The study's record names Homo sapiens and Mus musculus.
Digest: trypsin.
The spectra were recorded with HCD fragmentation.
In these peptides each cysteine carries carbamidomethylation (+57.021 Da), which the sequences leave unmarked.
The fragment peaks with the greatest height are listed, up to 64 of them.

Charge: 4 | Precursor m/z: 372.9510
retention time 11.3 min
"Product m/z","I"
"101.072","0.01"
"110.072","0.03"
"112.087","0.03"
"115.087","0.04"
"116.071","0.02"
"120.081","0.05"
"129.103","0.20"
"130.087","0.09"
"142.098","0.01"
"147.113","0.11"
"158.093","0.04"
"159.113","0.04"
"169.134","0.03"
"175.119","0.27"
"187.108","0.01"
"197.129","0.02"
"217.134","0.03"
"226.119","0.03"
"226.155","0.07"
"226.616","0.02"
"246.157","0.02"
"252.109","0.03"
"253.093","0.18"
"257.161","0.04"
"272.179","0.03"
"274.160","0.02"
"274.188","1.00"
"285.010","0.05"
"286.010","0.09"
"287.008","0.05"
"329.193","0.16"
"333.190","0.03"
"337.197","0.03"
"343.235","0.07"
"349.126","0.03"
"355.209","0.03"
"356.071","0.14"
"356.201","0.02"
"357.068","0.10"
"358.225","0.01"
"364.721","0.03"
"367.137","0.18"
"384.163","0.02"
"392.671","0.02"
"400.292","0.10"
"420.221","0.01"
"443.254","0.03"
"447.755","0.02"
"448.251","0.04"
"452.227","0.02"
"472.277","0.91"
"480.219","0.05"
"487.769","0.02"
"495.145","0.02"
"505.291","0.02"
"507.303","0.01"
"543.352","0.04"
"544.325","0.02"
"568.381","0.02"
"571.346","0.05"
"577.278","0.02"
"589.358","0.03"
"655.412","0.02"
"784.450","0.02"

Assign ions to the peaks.
147.113	y1 +K
343.235	y3 +PV
568.381	y5 +PK
655.412	y6 +S
784.450	y7 +E
505.291	y9(2+) +PQ
337.197	y9(3+)
253.093	b2 +DH
367.137	b3 +N
480.219	b4 +I
577.278	b5 +P
129.103	y1-H2O
130.087	y1-NH3
447.755	y8-H2O(2+)
448.251	y8-NH3(2+)
349.126	b3-H2O
452.227	a4
101.072	Q immonium
110.072	H immonium

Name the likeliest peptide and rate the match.
DHNIPQESPKPVK (near certain, 99%)

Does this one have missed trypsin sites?
None were missed.